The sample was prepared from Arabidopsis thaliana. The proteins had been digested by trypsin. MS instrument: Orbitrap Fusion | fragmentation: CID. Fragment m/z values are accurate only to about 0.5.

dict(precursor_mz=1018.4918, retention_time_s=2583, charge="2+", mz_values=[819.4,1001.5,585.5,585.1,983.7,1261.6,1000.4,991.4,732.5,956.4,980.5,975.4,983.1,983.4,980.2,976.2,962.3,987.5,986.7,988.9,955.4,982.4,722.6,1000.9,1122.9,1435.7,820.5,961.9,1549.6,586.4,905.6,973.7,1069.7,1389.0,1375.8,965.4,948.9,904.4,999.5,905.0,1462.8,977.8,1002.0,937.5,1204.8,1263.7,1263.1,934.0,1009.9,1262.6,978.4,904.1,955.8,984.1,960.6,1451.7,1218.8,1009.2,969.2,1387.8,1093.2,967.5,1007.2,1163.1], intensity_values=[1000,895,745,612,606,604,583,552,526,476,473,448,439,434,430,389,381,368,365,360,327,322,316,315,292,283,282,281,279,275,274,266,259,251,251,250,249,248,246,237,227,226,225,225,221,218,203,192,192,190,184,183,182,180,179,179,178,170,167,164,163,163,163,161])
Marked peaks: 585.5 is y5 | 732.5 is y6 | 819.4 is y7 | 1204.8 is y11 | 1261.6 is y12 | 1451.7 is b15 | 999.5 is b11-18 | 586.4 is y5 isotope | 820.5 is y7 isotope | 1262.6 is y12 isotope
Ranking: {"TSNNASSLGGQSISM[+15.9949]PEALR": "90%"}
Molecular formula: C81H138N26O33S | Calculated mass: 2034.9640 Da | Mass error: +2.5 ppm | Share of listed intensity explained: 21% | Cleavages seen: 5 of 19 | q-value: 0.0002 | Residues the ladder does not order: T1-L8, G10-I13, P16-R20